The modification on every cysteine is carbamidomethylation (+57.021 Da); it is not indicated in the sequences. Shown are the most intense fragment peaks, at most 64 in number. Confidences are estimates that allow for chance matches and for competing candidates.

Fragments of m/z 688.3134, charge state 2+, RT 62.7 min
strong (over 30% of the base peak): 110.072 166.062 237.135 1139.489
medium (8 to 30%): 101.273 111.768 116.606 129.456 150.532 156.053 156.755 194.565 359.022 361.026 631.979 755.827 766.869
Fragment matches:
1139.489	y10
237.135	b2 +VH
110.072	imm H
Best hit: VHTCQGGSCITR 60%

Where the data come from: The biological material was derived from Mus musculus. Experimental condition: material: feces. Proteins were cut into peptides with trypsin. Instrument used: Q Exactive.